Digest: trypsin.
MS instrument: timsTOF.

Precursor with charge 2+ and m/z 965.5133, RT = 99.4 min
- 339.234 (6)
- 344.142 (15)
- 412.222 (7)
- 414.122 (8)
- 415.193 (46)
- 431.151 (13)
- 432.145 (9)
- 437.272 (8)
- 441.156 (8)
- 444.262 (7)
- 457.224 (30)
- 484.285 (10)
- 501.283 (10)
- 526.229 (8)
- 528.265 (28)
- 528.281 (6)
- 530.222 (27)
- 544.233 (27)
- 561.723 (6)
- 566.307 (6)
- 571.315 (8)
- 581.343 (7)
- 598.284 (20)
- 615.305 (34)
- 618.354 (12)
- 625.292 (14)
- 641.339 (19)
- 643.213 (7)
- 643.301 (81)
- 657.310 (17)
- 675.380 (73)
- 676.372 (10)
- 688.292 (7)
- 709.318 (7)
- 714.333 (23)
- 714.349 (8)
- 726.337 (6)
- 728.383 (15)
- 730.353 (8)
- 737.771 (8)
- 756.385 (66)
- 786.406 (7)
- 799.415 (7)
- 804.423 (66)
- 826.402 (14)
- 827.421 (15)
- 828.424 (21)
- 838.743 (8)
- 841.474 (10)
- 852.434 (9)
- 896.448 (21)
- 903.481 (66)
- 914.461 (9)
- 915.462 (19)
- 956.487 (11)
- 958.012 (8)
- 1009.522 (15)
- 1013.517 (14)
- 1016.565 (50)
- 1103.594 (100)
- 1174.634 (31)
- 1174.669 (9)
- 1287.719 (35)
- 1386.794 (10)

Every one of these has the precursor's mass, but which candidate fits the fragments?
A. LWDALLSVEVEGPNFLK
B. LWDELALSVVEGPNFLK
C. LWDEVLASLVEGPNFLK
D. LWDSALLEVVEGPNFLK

C (LWDEVLASLVEGPNFLK).

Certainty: 99%
Peak annotations: y10 1103.594, b5 643.301, y6 675.380, b6 756.385, y7 804.423, y8 903.481, y9 1016.565, b3 415.193, y12 1287.719, a5 615.305, y11 1174.634, int. DEVL 457.224, int. WDEV 530.222, b4 544.233, b8-H2O 896.448, int. DEV 344.142, b9-H2O 1009.522, b7 827.421, b5-H2O 625.292, int. WDE 431.151, y5 618.354, y13 1386.794, b8 914.461, b4-H2O 526.229, y7-H2O 786.406